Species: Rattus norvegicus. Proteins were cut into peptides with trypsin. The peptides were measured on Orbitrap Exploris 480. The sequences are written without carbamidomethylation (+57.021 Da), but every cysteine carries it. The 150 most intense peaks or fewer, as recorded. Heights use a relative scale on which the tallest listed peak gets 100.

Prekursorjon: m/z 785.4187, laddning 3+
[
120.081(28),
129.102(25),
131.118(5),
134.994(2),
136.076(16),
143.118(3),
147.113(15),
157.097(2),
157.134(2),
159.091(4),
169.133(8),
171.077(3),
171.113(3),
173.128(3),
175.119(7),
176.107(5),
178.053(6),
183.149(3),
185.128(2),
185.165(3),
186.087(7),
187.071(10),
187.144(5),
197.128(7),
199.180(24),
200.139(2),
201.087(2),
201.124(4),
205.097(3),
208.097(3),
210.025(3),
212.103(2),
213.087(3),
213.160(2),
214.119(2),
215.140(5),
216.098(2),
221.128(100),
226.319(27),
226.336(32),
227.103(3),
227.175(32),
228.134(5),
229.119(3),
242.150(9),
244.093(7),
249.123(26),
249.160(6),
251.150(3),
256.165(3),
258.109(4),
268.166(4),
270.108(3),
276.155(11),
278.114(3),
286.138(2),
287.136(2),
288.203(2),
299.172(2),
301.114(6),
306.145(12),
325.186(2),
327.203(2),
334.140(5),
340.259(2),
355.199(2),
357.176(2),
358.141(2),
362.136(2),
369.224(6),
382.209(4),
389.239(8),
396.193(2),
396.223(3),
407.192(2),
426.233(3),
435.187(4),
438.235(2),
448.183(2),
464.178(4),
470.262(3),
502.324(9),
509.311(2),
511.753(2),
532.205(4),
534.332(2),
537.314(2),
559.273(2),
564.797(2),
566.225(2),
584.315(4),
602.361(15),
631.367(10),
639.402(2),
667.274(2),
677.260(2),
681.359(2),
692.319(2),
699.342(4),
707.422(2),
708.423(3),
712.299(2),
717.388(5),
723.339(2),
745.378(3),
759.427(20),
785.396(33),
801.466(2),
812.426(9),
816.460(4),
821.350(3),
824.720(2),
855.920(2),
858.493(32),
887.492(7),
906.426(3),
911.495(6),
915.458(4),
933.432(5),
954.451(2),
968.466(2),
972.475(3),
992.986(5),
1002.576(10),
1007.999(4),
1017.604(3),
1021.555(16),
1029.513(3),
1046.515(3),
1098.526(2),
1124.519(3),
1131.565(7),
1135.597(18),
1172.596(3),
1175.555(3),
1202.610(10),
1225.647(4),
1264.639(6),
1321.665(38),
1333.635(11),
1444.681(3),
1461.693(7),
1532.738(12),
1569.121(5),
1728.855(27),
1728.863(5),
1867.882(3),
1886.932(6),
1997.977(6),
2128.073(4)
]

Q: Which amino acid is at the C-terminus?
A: It is lysine (K).

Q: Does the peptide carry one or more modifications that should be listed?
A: No, nothing to report.

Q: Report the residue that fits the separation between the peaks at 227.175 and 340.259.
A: Difference 113.084, in line with leucine or isoleucine (L/I) (residue mass 113.084).

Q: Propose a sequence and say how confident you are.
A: ILLQGTPVAQMAEDAVDGERLK
Conf.: near certain, 99%

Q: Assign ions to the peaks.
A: y1-H2O+ (129.102) | y1+ (147.113) | a2+ (199.180) | y3-NH3++ (200.139) | b2+ (227.175) | internal PVA (268.166) | internal DAV (286.138) | internal QGT (287.136) | internal LQG (299.172) | b3+ (340.259) | internal GTPV (355.199) | internal PVAQ (396.223) | y5+ (602.361) | y6+ (717.388) | y7+ (816.460) | y16-H2O++ (855.920) | y8+ (887.492) | y17++ (915.458) | y19++ (1007.999) | y10+ (1131.565) | y11+ (1202.610) | y12+ (1333.635) | y13-NH3+ (1444.681) | y13+ (1461.693) | y14+ (1532.738) | y16+ (1728.855) | y18+ (1886.932) | y19-NH3+ (1997.977) | y20+ (2128.073)
Probably mixed in: TFGENYVQELLEK (2+), giving b2+ (249.123) | y2+ (276.155) | b3+ (306.145) | y3+ (389.239) | b4+ (435.187) | y4+ (502.324) | y5+ (631.367) | b6+ (712.299) | y6+ (759.427) | y7+ (858.493) | y8+ (1021.555) | y9+ (1135.597) | y10+ (1264.639) | y11+ (1321.665)